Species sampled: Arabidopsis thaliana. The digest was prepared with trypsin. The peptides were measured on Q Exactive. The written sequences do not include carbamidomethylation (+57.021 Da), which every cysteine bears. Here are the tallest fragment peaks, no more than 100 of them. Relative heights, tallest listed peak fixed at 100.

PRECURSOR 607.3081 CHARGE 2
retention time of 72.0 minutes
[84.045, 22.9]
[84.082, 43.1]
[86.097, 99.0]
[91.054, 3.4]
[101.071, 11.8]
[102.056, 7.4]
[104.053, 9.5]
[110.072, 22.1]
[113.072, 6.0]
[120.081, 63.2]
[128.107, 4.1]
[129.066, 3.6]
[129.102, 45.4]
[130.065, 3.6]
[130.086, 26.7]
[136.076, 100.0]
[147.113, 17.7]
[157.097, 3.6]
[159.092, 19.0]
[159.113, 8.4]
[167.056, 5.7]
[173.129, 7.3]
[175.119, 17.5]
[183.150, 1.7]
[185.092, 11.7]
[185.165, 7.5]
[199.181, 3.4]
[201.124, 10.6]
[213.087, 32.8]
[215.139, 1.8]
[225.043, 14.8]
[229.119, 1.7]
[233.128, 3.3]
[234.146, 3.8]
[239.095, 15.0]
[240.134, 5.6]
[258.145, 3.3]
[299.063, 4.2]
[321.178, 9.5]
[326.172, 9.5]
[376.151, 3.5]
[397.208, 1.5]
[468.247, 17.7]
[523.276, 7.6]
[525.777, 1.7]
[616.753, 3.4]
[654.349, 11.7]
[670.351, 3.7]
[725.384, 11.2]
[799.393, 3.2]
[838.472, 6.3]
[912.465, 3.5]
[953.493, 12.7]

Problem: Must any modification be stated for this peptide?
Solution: No reportable modification.

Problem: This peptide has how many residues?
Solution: 11 residues.

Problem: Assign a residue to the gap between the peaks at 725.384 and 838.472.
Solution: The spacing comes out at 113.088. That corresponds to leucine or isoleucine (L/I), residue mass 113.084.

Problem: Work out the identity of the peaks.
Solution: 147.113: y_1 +K | 234.146: y_2 +S | 321.178: y_3 +S | 468.247: y_4 +F | 654.349: y_6 +SV | 725.384: y_7 +A | 838.472: y_8 +L | 953.493: y_9 +D | 525.777: y_10++ +P | 376.151: b_3 +YPD | 129.102: y_1-H2O | 130.086: y_1-NH3 | 233.128: a_2 | 185.092: internal PD-CO | 201.124: internal DL-CO | 213.087: internal PD | 229.119: internal DL | 240.134: internal ASV-H2O | 258.145: internal ASV | 326.172: internal PDL | 397.208: internal PDLA | 84.082: imm K-NH3 | 86.097: imm L/I | 120.081: imm F | 136.076: imm Y

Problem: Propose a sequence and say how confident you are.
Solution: YPDLASVFSSK
Probability correct: 99%